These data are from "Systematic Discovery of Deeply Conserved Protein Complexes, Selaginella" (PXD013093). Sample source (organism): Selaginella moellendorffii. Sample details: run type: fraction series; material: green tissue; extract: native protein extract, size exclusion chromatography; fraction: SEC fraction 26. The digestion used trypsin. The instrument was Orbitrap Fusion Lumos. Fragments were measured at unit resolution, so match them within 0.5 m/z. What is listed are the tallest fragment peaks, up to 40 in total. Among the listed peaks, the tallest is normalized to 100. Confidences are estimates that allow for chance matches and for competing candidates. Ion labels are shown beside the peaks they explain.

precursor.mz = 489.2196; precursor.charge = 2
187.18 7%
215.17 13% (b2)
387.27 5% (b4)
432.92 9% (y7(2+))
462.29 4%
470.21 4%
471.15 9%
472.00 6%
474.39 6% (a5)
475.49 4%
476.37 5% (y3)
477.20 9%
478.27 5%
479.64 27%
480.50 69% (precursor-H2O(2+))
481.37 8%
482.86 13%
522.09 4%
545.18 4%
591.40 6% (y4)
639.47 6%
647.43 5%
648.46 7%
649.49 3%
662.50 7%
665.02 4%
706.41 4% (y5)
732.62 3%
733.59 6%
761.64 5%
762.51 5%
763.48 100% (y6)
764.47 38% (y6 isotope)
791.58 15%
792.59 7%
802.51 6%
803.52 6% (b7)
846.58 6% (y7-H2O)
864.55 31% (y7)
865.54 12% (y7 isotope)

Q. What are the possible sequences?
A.
  ITGDDWDR, 99%

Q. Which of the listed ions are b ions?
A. b2, b4 and b7.

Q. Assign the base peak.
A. The peak at m/z 763.48 belongs to y6, i.e. the last 6 residues (GDDWDR), charge 1+.

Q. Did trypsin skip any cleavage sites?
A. It has none.

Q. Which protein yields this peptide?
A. Alpha-galactosidase (SELMODRAFT_169461, D8R8Y2), residues 326 to 333; it is shared, with other genes numbering 1.